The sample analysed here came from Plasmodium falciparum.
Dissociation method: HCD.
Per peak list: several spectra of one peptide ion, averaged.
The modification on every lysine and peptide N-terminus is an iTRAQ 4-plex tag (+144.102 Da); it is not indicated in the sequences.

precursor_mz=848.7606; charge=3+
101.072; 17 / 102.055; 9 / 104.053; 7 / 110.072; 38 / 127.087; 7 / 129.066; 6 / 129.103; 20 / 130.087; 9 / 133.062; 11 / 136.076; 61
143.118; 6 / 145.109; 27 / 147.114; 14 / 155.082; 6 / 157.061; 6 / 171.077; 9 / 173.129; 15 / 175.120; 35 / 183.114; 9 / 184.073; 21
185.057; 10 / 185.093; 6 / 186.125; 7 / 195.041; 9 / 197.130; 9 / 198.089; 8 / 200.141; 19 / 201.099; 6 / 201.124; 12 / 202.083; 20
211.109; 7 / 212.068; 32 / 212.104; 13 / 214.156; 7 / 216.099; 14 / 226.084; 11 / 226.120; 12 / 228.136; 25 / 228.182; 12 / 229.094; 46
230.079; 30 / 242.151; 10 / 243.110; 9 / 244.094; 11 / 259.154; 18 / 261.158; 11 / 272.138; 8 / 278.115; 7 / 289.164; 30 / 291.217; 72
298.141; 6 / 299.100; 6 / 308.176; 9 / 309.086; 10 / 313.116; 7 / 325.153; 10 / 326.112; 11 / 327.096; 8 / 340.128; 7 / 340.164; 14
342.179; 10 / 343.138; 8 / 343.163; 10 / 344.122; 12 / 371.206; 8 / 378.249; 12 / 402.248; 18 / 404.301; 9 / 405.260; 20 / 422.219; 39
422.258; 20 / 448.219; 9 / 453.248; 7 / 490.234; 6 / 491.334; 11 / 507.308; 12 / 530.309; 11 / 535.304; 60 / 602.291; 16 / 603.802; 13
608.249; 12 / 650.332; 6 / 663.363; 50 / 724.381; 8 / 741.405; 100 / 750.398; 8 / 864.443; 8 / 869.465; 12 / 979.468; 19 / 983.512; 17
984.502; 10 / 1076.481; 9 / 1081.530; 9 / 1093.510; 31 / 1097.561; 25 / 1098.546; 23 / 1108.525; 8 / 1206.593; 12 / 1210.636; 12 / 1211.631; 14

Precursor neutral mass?
Multiplying (m/z − 1.00728) by 3 gives a neutral mass of 2543.260 Da.

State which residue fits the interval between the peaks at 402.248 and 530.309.
The observed gap, 128.061, agrees with the residue mass of glutamine (Q), 128.059.

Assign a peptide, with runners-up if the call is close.
NYIQSNDNIQINNQPNQINR (99%)

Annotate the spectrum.
175.120 (y1 +R); 289.164 (y2 +N); 402.248 (y3 +I); 530.309 (y4 +Q); 741.405 (y6 +PN); 371.206 (y6 2+); 869.465 (y7 +Q); 983.512 (y8 +N); 1097.561 (y9 +N); 1210.636 (y10 +I); 259.154 (b1 +N); 422.219 (b2 +Y); 535.304 (b3 +I); 663.363 (b4 +Q); 750.398 (b5 +S); 864.443 (b6 +N); 979.468 (b7 +D); 1093.510 (b8 +N); 1206.593 (b9 +I); 272.138 (y2-NH3); 724.381 (y6-NH3); 1076.481 (b8-NH3); 507.308 (a3); 340.164 (int(NQP)); 342.179 (int(INN)); 343.163 (int(DNI)); 344.122 (int(NDN)); 453.248 (int(PNQI)); 101.072 (immonium Q); 136.076 (immonium Y); 145.109 (intact tag); 984.502 (y8 13C); 1098.546 (y9 13C); 1211.631 (y10 13C)

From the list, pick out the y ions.
y1, y2, y3, y4, y6, y7, y8, y9 and y10.

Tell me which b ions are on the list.
b1, b2, b3, b4, b5, b6, b7, b8 and b9.

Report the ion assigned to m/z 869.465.
m/z 869.465 is y7: the last 7 residues (QPNQINR), charge 1+.